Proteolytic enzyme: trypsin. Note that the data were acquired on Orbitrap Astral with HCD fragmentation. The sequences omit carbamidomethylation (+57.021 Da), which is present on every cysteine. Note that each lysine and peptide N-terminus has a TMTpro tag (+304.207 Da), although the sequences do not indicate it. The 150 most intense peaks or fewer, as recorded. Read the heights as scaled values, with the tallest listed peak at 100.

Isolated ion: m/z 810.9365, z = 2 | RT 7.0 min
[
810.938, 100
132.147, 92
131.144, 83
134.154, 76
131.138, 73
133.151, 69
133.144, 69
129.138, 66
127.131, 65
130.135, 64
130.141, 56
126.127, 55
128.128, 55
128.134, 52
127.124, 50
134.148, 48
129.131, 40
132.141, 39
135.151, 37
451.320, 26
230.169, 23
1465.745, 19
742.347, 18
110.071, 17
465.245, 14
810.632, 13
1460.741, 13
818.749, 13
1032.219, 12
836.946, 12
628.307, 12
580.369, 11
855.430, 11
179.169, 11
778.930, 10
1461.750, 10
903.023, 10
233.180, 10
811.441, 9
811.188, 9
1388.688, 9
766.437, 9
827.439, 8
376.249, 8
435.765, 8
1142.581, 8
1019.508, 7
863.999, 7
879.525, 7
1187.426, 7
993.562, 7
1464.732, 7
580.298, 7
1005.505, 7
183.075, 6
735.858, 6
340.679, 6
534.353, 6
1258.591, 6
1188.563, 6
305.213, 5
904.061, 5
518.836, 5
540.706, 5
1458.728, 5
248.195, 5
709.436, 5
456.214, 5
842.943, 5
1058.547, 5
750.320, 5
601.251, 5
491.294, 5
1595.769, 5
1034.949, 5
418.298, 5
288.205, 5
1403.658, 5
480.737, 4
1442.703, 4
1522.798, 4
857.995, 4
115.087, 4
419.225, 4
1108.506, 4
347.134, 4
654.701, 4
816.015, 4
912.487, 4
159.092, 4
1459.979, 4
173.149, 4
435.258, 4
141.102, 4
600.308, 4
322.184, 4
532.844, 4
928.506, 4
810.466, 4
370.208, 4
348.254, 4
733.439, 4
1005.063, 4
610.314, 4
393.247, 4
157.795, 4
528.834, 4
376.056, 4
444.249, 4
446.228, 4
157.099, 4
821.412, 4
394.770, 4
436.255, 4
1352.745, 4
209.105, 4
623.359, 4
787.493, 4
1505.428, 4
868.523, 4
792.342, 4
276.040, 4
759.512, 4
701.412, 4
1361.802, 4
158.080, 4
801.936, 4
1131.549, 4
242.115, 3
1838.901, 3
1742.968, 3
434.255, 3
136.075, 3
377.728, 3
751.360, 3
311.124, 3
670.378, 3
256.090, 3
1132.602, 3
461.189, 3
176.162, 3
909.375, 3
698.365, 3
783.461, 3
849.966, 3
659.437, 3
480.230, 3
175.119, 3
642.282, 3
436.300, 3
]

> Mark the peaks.
126.13 -> reporter, 127.12 -> reporter, 127.13 -> reporter, 128.13 -> reporter, 128.13 -> reporter, 129.13 -> reporter, 129.14 -> reporter, 130.14 -> reporter, 130.14 -> reporter, 131.14 -> reporter, 131.14 -> reporter, 132.14 -> reporter, 132.15 -> reporter, 133.14 -> reporter, 133.15 -> reporter, 134.15 -> reporter, 134.15 -> reporter, 135.15 -> reporter, 136.08 -> Y immonium, 159.09 -> W immonium, 305.21 -> cleaved tag, 451.32 -> y1, 465.25 -> b1, 580.37 -> y2, 600.31 -> a2, 628.31 -> b2, 742.35 -> b4, 766.44 -> y3, 801.94 -> precursor-H2O 2+, 810.94 -> precursor 2+, 811.44 -> precursor 2+ iso1, 827.44 -> a5, 855.43 -> b5, 879.53 -> y4, 993.56 -> y6

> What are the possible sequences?
CYGGLWEK
Match probability: 99%